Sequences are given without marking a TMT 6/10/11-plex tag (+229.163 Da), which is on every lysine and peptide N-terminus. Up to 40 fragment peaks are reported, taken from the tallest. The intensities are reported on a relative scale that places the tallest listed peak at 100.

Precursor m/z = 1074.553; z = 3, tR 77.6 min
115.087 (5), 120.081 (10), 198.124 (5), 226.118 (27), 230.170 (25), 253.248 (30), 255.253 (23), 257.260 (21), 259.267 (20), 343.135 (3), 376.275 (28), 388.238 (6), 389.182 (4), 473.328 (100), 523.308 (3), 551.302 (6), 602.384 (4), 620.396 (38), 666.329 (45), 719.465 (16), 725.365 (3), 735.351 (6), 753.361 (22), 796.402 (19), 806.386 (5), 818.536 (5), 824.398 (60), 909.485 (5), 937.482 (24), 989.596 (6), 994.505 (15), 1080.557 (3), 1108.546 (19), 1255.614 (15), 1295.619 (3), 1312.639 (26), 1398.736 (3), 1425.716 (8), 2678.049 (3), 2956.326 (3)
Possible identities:
#1 GTYDSAIGNFGIPQYGGSM(ox)AGNVVFPK (very high, 99%)
Formula: C140[13C]8H223N33[15N]2O43S; Backbone bonds with an ion: 17 of 26; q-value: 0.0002
Matched peaks: imm(F) at 120.081, internal PQ-CO at 198.124, internal PQ at 226.118, whole tag at 230.170, y1 at 376.275, b2 at 388.238, internal PQY at 389.182, y2 at 473.328, a3 at 523.308, b3 at 551.302, y3-H2O at 602.384, y3 at 620.396, b4 at 666.329, y4 at 719.465, a5 at 725.365, b5-H2O at 735.351, b5 at 753.361, a6 at 796.402, b6-H2O at 806.386, y5 at 818.536, b6 at 824.398, a7 at 909.485, b7 at 937.482, y7 at 989.596, b8 at 994.505, a9 at 1080.557, b9 at 1108.546, b10 at 1255.614, b11-NH3 at 1295.619, b11 at 1312.639, b12 at 1425.716

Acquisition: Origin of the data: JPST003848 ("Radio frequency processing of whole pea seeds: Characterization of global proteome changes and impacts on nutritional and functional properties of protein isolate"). Source species: Lathyrus oleraceus subsp. oleraceus. Recorded for this sample: material: seed protein isolate. Peptides were produced with trypsin as the protease. Measurements were performed with Q Exactive as the instrument.